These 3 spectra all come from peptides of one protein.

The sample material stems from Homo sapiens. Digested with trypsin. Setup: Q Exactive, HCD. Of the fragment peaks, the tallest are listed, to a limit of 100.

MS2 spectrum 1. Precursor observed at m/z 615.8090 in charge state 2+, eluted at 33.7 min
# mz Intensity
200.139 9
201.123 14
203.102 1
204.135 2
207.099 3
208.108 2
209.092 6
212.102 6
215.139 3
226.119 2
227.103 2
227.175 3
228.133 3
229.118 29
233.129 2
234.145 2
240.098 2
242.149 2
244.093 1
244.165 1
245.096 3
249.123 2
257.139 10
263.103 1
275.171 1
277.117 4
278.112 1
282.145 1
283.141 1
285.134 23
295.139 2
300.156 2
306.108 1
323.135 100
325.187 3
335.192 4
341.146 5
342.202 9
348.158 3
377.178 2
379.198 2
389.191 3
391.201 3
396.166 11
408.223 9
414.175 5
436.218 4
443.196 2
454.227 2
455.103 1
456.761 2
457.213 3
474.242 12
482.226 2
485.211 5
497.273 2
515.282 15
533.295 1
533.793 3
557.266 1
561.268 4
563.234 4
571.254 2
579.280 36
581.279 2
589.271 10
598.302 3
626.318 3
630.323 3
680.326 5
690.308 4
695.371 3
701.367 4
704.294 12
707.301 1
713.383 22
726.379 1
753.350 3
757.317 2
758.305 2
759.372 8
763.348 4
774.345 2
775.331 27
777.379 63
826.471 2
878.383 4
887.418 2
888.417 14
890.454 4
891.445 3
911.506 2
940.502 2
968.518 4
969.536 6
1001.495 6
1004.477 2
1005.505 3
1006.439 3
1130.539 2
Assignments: 209.092 [b2-H2O], 227.103 [b2], 234.145 [y2], 323.135 [b3-H2O], 325.187 [int(PNL)], 335.192 [y3], 341.146 [b3], 389.191 [y7^2+], 436.218 [b4-H2O], 443.196 [int(PTPM(ox))], 454.227 [b4], 482.226 [y4], 515.282 [y5-CH4SO], 561.268 [y5-H2O], 579.280 [y5], 680.326 [y6], 713.383 [y7-CH4SO], 759.372 [y7-H2O], 777.379 [y7], 826.471 [y8-CH4SO], 890.454 [y8], 940.502 [y9-CH4SO]
Peptide: EPNLPTPM(ox)TSK (confidence 99%)

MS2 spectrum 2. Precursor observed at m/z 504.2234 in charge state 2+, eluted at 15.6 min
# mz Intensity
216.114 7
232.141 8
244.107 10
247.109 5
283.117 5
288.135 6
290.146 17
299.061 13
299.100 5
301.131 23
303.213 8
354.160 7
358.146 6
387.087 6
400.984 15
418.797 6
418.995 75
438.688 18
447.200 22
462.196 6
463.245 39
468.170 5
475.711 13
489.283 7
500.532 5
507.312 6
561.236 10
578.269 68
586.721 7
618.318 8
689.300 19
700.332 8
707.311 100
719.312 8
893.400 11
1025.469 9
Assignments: 216.114 [int(GW-CO)], 244.107 [int(GW)], 283.117 [b3-H2O], 301.131 [b3], 303.213 [y2], 354.160 [y5^2+], 438.688 [y6-NH3^2+], 447.200 [y6^2+], 463.245 [y3], 475.711 [y7^2+], 561.236 [y4-NH3], 578.269 [y4], 689.300 [y5-H2O], 707.311 [y5], 893.400 [y6]
Peptide: GGWEDC(cam)KR (confidence 99%)

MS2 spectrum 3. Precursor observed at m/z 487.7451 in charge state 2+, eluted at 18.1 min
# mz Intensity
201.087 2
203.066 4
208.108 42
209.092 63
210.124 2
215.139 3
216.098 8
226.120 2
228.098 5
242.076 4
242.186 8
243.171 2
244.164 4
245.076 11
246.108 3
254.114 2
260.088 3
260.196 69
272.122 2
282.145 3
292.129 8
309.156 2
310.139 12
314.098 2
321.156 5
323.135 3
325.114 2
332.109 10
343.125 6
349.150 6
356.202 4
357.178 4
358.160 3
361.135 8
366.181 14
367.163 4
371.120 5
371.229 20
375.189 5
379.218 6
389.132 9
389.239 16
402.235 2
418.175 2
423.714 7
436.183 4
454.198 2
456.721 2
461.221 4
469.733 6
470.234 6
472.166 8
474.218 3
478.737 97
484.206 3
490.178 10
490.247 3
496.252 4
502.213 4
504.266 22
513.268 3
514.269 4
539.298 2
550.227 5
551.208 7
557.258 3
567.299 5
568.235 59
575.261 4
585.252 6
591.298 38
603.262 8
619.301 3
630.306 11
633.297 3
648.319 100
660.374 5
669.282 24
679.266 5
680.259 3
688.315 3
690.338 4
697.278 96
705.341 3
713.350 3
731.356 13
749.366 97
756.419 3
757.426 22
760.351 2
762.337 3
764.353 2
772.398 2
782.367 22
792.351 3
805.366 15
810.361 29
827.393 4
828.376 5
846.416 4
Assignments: 203.066 [int(SD)], 208.108 [b2-H2O], 209.092 [b2-NH3], 226.120 [b2], 228.098 [int(TGS-H2O)], 242.076 [int(GSD-H2O)], 242.186 [y2-H2O], 243.171 [y2-NH3], 245.076 [int(DE)], 246.108 [int(TGS)], 260.088 [int(GSD)], 260.196 [y2], 309.156 [b3-H2O], 310.139 [b3-NH3], 314.098 [int(SDE-H2O)], 332.109 [int(SDE)], 358.160 [int(DEL)], 361.135 [int(TGSD)], 366.181 [b4-H2O], 367.163 [b4-NH3], 371.229 [y3-H2O], 375.189 [y7^2+], 389.132 [int(GSDE)], 389.239 [y3], 423.714 [y8^2+], 454.198 [b5-NH3], 478.737 [parent-H2O^2+], 504.266 [y4], 568.235 [b6-H2O], 591.298 [y5], 630.306 [y6-H2O], 648.319 [y6], 697.278 [b7-H2O], 731.356 [y7-H2O], 749.366 [y7], 810.361 [b8-H2O], 828.376 [b8], 846.416 [y8]
Peptide: QPTGSDELK (confidence 99%)

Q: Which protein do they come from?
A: Trinucleotide repeat-containing gene 6B protein (TNRC6B, Q9UPQ9).